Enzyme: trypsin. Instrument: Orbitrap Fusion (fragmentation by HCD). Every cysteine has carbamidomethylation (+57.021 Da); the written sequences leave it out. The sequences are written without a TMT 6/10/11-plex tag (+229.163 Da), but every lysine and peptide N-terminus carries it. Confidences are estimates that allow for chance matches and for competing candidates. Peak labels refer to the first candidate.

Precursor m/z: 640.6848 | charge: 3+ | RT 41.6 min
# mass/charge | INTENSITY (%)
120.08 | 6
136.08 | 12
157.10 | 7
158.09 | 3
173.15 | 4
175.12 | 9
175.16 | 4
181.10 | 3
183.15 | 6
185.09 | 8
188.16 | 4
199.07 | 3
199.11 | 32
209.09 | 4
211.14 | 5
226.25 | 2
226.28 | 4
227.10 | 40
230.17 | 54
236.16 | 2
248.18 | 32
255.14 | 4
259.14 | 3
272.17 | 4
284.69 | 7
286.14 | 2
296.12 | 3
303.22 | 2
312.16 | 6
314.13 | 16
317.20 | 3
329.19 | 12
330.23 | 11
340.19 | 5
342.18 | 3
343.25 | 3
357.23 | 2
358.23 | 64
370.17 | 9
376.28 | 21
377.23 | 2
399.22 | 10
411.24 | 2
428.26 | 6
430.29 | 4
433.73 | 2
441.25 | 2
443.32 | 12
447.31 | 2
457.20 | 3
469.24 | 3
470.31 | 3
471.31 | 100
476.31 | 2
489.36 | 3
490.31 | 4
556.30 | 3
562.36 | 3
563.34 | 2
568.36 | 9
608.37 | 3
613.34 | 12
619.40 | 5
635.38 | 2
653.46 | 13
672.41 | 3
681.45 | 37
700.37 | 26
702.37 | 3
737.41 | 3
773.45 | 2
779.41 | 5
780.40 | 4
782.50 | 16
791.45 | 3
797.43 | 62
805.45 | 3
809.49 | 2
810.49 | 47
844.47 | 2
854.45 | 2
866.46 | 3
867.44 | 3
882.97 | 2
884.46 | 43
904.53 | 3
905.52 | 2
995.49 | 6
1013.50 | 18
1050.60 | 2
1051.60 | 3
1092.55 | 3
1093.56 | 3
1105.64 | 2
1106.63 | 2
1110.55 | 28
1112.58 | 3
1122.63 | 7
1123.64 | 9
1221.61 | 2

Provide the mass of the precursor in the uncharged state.
1919.033 Da [(m/z − 1.00728) × 3].

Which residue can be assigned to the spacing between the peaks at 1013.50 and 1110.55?
A difference of 97.05 is observed; it matches proline (P), residue mass 97.05.

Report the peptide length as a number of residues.
16 residues in total.

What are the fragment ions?
  175.12 y1 +R
  272.17 y2 +P
  329.19 y3 +G
  428.26 y4 +V
  613.34 y6 +GQ
  700.37 y7 +S
  797.43 y8 +P
  399.22 y8++
  884.46 y9 +S
  1013.50 y10 +E
  1110.55 y11 +P
  358.23 b1 +Q
  471.31 b2 +L
  568.36 b3 +P
  681.45 b4 +L
  810.49 b5 +E
  158.09 y1-NH3
  255.14 y2-NH3
  312.16 y3-NH3
  411.24 y4-NH3
  342.18 y7-NH3++
  779.41 y8-H2O
  780.40 y8-NH3
  433.73 y9-H2O++
  995.49 y10-H2O
  1092.55 y11-H2O
  330.23 a1
  443.32 a2
  653.46 a4
  782.50 a5
  157.10 int(VG)
  183.15 int(LP-CO)
  185.09 int(SP)
  199.11 int(EP-CO)
  209.09 int(EP-H2O)
  211.14 int(LP)
  227.10 int(EP)
  296.12 int(PES-H2O)
  314.13 int(PES)
  340.19 int(PLE)
  370.17 int(PSGQ)
  469.24 int(PSGQV)
  230.17 tag ion
  1093.56 y11-H2O 13C

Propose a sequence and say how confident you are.
QLPLEPESPSGQVGPR (99%)

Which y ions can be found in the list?
y1, y2, y3, y4, y6, y7, y8, y9, y10 and y11.

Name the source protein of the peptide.
MAP7 domain-containing protein 1 (MAP7D1, Q3KQU3), residues 63 to 78.

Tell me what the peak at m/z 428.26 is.
Peak m/z 428.26 -> y4: the last 4 residues (VGPR), charge 1+.